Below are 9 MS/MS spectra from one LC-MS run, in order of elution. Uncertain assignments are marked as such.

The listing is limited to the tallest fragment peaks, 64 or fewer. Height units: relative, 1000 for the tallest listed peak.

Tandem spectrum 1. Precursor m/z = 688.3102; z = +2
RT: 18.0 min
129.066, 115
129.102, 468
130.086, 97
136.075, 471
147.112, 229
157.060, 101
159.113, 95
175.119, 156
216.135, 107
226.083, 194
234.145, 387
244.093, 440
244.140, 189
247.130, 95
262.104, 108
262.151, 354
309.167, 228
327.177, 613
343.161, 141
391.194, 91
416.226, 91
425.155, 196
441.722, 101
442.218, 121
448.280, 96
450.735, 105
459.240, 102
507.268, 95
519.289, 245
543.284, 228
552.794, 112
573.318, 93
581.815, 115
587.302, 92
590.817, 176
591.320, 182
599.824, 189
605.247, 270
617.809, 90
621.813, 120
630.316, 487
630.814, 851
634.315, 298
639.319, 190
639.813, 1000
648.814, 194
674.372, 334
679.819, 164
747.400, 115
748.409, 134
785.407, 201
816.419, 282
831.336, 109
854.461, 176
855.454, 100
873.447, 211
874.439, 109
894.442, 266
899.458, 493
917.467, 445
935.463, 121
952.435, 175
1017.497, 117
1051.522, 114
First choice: SSSVTS(+79.97)IDKESR
ID confidence: high, 95%
PTMs: phosphorylation on S6 | Share of listed intensity explained: 23%
Fragment assignments:
| m/z | ion |
|---|---|
| 157.060 | b2-H2O+ |
| 175.119 | y1+ |
| 244.093 | b3-H2O+ |
| 244.140 | y2-H2O+ |
| 262.104 | b3+ |
| 262.151 | y2+ |
| 343.161 | b4-H2O+ |
| 391.194 | y3+ |
| 459.240 | y8-H3PO4++ |
| 519.289 | y4+ |
| 634.315 | y5+ |
| 639.319 | precursor-H3PO4++ |
| 747.400 | y6+ |
| 816.419 | y7-H3PO4+ |
| 917.467 | y8-H3PO4+ |

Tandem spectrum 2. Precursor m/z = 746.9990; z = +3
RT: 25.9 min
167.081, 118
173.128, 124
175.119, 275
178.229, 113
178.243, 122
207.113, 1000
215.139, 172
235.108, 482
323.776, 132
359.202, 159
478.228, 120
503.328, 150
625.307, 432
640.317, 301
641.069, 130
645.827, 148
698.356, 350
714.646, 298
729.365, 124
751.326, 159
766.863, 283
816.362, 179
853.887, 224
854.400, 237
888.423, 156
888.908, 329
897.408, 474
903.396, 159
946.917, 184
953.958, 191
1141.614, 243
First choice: SFISSSPSS(+79.97)PSRAQDHESPR
ID confidence: low, 60%
Alternatives: SFISSSPS(+79.97)SPSRAQDHESPR (very low, 20%)
The fragments leave the site open.
Fragment assignments, taking the likeliest candidate:
| m/z | ion |
|---|---|
| 175.119 | y1+ |
| 207.113 | a2+ |
| 235.108 | b2+ |
| 359.202 | y3+ |
| 625.307 | y5+ |
| 640.317 | y11++ |
| 766.863 | y14-H3PO4++ |
| 853.887 | y16-H3PO4++ |
| 897.408 | y17-H3PO4++ |
| 953.958 | y18-H3PO4++ |

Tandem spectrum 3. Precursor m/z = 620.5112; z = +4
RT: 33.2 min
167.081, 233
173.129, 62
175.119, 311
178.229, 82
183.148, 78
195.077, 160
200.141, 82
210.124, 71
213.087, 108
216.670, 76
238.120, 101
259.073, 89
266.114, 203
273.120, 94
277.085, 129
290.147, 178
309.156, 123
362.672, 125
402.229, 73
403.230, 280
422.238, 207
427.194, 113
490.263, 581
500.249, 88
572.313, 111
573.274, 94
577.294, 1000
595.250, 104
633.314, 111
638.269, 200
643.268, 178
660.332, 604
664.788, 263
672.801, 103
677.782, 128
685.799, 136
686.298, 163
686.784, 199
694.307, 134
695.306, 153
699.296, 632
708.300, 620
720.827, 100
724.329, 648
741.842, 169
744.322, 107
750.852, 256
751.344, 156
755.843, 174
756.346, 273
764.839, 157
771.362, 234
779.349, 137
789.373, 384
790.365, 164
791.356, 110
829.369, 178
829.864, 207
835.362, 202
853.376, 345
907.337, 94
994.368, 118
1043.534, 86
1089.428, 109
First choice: AS(+79.97)PALGSGHHDGSGDSLEM(+15.99)SSLDR
ID confidence: high, 95%
PTMs: phosphorylation on S2 and oxidation on M19 | Share of listed intensity explained: 53% | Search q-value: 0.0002
Fragment assignments:
| m/z | ion |
|---|---|
| 175.119 | y1+ |
| 238.120 | b3-H3PO4+ |
| 259.073 | int. EM(+15.99)-H2O |
| 273.120 | y2-NH3+ |
| 277.085 | int. EM(+15.99) |
| 290.147 | y2+ |
| 309.156 | b4-H3PO4+ |
| 362.672 | y6++ |
| 403.230 | y3+ |
| 422.238 | b5-H3PO4+ |
| 427.194 | y7++ |
| 490.263 | y4+ |
| 577.294 | y5+ |
| 660.332 | y6-CH4SO+ |
| 664.788 | b15-H3PO4++ |
| 708.300 | b16-H3PO4++ |
| 724.329 | y6+ |
| 764.839 | b17-H3PO4++ |
| 789.373 | y7-CH4SO+ |
| 829.369 | b18-H3PO4++ |
| 829.864 | b18-H3PO4++ isotope |
| 835.362 | y7-H2O+ |
| 853.376 | y7+ |

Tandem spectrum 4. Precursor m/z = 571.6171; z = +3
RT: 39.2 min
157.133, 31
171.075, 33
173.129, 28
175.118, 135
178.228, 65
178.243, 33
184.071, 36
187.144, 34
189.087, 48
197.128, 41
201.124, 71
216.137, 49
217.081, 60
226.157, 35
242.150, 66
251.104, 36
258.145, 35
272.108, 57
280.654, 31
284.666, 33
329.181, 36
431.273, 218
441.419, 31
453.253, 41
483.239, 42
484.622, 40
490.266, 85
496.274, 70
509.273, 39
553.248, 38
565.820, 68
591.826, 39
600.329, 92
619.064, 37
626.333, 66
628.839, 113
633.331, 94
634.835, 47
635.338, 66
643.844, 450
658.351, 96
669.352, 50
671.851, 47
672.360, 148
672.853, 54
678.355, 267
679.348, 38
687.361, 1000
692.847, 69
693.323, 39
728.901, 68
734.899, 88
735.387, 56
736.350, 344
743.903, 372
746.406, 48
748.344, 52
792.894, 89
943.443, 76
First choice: GALSSS(+79.97)LRDLSDAGKR
ID confidence: high, 95%
PTMs: phosphorylation on S6 | Share of listed intensity explained: 56%
Fragment assignments:
| m/z | ion |
|---|---|
| 173.129 | int. LS-CO |
| 175.118 | y1+ |
| 201.124 | int. LS |
| 216.137 | y4++ |
| 242.150 | b3+ |
| 329.181 | b4+ |
| 431.273 | y4+ |
| 509.273 | y9++ |
| 565.820 | y10++ |
| 600.329 | y11-H3PO4++ |
| 633.331 | y6+ |
| 643.844 | y12-H3PO4++ |
| 687.361 | y13-H3PO4++ |
| 736.350 | y13++ |
| 743.903 | y14-H3PO4++ |
| 746.406 | y7+ |
| 792.894 | y14++ |

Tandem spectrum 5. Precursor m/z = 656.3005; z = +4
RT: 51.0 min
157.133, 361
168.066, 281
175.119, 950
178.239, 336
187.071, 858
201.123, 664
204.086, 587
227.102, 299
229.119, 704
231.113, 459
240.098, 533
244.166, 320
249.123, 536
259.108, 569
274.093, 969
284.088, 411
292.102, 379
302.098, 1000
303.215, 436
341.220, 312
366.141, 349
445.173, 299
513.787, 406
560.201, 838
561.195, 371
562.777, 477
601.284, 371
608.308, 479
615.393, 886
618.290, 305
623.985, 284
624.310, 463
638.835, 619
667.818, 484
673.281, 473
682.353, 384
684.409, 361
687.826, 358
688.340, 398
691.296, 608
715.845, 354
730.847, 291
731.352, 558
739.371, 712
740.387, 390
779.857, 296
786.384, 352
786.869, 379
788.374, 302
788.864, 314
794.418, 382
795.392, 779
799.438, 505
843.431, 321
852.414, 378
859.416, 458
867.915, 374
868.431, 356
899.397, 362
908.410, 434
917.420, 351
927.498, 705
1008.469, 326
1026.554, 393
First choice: EFGEDLVEQNSSYVQDS(+79.97)PSKKR
ID confidence: very high, 98%
PTMs: phosphorylation on S17 | Share of listed intensity explained: 53% | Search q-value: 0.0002
Fragment assignments:
| m/z | ion |
|---|---|
| 175.119 | y1+ |
| 187.071 | int. GE |
| 201.123 | int. DL-CO |
| 229.119 | int. DL |
| 249.123 | a2+ |
| 259.108 | b2-H2O+ |
| 284.088 | int. GED-H2O |
| 302.098 | int. GED |
| 303.215 | y2+ |
| 445.173 | b4-H2O+ |
| 513.787 | y9-H3PO4++ |
| 560.201 | b5-H2O+ |
| 562.777 | y9++ |
| 615.393 | y5+ |
| 638.835 | y11-H3PO4++ |
| 673.281 | b6-H2O+ |
| 682.353 | y12-H3PO4++ |
| 684.409 | y6-H3PO4+ |
| 687.826 | y11++ |
| 691.296 | b6+ |
| 731.352 | y12++ |
| 739.371 | y13-H3PO4++ |
| 779.857 | y13-NH3++ |
| 788.374 | y13++ |
| 799.438 | y7-H3PO4+ |
| 867.915 | y15-H3PO4++ |
| 908.410 | y15-NH3++ |
| 927.498 | y8-H3PO4+ |
| 1008.469 | y8-NH3+ |

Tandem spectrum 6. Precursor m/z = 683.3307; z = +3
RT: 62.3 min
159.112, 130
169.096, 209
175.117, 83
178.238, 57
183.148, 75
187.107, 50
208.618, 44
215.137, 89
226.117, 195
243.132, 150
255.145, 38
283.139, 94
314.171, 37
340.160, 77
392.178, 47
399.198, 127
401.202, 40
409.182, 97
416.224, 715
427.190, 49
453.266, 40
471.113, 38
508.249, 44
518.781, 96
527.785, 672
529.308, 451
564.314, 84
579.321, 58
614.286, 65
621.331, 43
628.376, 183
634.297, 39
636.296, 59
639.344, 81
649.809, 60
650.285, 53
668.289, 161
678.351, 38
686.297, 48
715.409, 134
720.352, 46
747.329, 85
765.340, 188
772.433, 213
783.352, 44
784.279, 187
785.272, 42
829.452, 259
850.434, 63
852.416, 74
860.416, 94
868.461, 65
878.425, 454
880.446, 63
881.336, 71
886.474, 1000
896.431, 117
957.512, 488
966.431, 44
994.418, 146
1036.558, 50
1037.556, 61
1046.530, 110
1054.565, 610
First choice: LEASTS(+79.97)DPLPAGGGSVLPGSR
ID confidence: low, 50%
Alternatives: LEAST(+79.97)SDPLPAGGGSVLPGSR (very low, 35%); LEAS(+79.97)TSDPLPAGGGSVLPGSR (very low, 10%)
The fragments leave the site open.
Fragment assignments, taking the likeliest candidate:
| m/z | ion |
|---|---|
| 159.112 | int. SV-CO |
| 169.096 | int. PA |
| 175.117 | y1+ |
| 187.107 | int. SV |
| 208.618 | y4++ |
| 215.137 | a2+ |
| 226.117 | int. PAG |
| 243.132 | b2+ |
| 283.139 | int. PAGG |
| 314.171 | b3+ |
| 340.160 | int. PAGGG |
| 399.198 | y4-NH3+ |
| 401.202 | b4+ |
| 416.224 | y4+ |
| 471.113 | int. STS(+79.97)D |
| 518.781 | y12-H2O++ |
| 527.785 | y12++ |
| 529.308 | y5+ |
| 628.376 | y6+ |
| 686.297 | b7-H3PO4+ |
| 715.409 | y7+ |
| 772.433 | y8+ |
| 783.352 | b8-H3PO4+ |
| 784.279 | b7+ |
| 829.452 | y9+ |
| 868.461 | y10-H2O+ |
| 881.336 | b8+ |
| 886.474 | y10+ |
| 896.431 | b9-H3PO4+ |
| 957.512 | y11+ |
| 994.418 | b9+ |
| 1036.558 | y12-H2O+ |
| 1037.556 | y12-H2O+ isotope |
| 1054.565 | y12+ |

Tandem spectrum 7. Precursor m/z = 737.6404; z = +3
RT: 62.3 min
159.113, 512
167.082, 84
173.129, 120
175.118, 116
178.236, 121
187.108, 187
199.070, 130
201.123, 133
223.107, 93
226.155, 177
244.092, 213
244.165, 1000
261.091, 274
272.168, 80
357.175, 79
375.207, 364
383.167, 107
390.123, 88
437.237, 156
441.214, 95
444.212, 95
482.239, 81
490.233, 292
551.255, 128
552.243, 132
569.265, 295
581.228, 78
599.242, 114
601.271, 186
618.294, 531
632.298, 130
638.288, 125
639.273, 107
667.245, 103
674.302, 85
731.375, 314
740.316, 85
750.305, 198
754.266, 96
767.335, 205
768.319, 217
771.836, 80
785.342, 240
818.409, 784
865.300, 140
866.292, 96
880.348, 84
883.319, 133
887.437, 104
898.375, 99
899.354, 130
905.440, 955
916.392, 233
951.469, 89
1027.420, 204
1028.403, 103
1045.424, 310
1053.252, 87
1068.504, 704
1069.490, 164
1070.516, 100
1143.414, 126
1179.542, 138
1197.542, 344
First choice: SVAS(+79.97)NQSEMEYSSLQDMPK
ID confidence: high, 95%
PTMs: phosphorylation on S4 | Share of listed intensity explained: 67% | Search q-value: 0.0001
Fragment assignments:
| m/z | ion |
|---|---|
| 159.113 | a2+ |
| 173.129 | int. SL-CO |
| 187.108 | b2+ |
| 201.123 | int. SL |
| 226.155 | y2-H2O+ |
| 244.092 | int. QD |
| 244.165 | y2+ |
| 261.091 | int. EM |
| 357.175 | int. LQD |
| 375.207 | y3+ |
| 441.214 | b5-H3PO4+ |
| 444.212 | int. SLQD |
| 490.233 | y4+ |
| 569.265 | b6-H3PO4+ |
| 601.271 | y5-NH3+ |
| 618.294 | y5+ |
| 667.245 | b6+ |
| 731.375 | y6+ |
| 785.342 | b8-H3PO4+ |
| 818.409 | y7+ |
| 866.292 | b8-NH3+ |
| 883.319 | b8+ |
| 887.437 | y8-H2O+ |
| 905.440 | y8+ |
| 1045.424 | b10-H3PO4+ |
| 1068.504 | y9+ |
| 1179.542 | y10-H2O+ |
| 1197.542 | y10+ |

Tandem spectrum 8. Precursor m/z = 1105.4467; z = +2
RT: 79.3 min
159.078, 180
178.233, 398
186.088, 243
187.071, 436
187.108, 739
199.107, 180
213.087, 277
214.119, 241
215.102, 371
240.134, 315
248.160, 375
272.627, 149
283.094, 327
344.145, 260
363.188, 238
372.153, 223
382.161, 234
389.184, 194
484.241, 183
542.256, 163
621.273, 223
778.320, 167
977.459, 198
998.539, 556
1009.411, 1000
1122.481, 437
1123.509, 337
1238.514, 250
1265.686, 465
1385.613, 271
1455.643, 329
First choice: GEVNAADAFDIGS(+79.97)FDEEDTK
ID confidence: high, 90%
PTMs: phosphorylation on S13 | Share of listed intensity explained: 36% | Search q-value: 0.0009
Fragment assignments:
| m/z | ion |
|---|---|
| 159.078 | a2+ |
| 187.071 | b2+ |
| 248.160 | y2+ |
| 363.188 | y3+ |
| 372.153 | int. NAAD |
| 542.256 | b6+ |
| 621.273 | y5+ |
| 1009.411 | y9-H3PO4+ |
| 1122.481 | y10-H3PO4+ |
| 1455.643 | y13-H3PO4+ |

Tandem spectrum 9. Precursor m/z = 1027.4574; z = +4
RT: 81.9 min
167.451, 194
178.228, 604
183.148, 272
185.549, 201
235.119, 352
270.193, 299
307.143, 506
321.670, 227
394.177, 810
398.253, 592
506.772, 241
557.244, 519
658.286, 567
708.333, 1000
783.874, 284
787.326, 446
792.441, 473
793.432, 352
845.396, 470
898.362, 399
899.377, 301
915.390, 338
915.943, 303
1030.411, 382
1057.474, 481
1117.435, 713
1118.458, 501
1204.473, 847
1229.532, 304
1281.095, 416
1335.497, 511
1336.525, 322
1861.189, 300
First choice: IRQPS(+79.97)IDLTDDDQTSSVPHSAISDIMSSDQETYSC(+57.02)K
ID confidence: moderate, 75%
Fragment assignments:
| m/z | ion |
|---|---|
| 235.119 | int. PH |
| 270.193 | b2+ |
| 307.143 | y2+ |
| 394.177 | y3+ |
| 398.253 | b3+ |
| 557.244 | y4+ |
| 658.286 | y5+ |
| 787.326 | y6+ |
| 792.441 | b7-H3PO4+ |
| 898.362 | y7-NH3+ |
| 915.390 | y7+ |
| 1030.411 | y8+ |
| 1117.435 | y9+ |
| 1204.473 | y10+ |
| 1281.095 | b24-H3PO4++ |
| 1335.497 | y11+ |

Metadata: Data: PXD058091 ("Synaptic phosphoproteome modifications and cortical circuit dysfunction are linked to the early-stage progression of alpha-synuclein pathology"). In terms of species, the sample is from Mus musculus. Sample conditions: strain: C57; material: sensorimotor cortex homogenate; treatment: alpha-synuclein preformed fibrils; time: 3 months post-injection; extract: phosphopeptide enrichment (PolyMAC). Peptides were produced with trypsin as the protease. Instrument: Orbitrap Fusion Lumos (fragmentation by HCD).